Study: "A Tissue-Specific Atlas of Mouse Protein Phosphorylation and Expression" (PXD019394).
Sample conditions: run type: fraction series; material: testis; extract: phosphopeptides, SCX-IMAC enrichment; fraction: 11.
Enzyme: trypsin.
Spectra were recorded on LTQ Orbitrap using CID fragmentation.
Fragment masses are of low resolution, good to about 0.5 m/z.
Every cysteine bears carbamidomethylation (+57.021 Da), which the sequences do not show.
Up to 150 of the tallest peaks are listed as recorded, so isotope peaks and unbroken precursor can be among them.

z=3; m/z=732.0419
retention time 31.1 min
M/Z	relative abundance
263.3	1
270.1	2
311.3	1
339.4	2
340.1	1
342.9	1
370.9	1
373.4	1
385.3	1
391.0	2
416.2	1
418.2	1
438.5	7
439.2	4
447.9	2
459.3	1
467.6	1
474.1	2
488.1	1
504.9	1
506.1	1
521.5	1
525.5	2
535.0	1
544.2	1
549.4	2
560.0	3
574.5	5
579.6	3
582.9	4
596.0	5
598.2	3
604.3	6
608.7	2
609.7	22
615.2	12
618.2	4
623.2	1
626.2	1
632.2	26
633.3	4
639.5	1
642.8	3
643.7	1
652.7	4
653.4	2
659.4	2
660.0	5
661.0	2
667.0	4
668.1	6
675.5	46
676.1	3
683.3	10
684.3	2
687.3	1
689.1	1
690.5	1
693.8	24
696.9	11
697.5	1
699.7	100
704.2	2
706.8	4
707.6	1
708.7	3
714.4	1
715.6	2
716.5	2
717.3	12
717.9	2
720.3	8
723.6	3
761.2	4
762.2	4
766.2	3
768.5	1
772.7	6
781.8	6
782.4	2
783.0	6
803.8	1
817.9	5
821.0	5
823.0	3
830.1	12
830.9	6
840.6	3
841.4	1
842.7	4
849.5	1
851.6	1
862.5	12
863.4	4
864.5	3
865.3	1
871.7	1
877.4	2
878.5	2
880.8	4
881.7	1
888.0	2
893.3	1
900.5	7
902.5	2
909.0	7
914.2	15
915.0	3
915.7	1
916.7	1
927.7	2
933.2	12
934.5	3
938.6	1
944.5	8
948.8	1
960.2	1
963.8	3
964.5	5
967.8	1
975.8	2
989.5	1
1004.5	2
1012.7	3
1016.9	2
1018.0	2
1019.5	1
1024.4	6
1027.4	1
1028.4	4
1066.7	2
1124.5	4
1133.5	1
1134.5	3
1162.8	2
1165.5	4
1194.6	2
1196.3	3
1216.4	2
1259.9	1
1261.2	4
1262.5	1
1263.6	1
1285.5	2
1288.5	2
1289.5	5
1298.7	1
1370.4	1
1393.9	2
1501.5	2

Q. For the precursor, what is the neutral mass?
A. It is 2193.104 Da, since (m/z − 1.00728) × 3 gives that value.

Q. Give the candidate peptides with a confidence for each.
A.
1) AVVVS(+79.97)PKEENKATEPPPPPK (confidence 0.99)

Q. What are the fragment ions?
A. 699.7 (precursor-H3PO4+++), 675.5 (y18+++), 632.2 (y6), 609.7 (y16+++ or y17-H3PO4+++), 914.2 (y17-H3PO4++), 830.1 (y15++ or b16-H3PO4++), 717.3 (y13++ or b13++), 933.2 (y9), 862.5 (y8), 615.2 (b6-H2O or y6-NH3), 683.3 (b19+++), 863.4 (y8 isotope), 667.0 (b12++), 1012.7 (y18++)

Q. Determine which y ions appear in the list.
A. y6, y8, y9 and y18.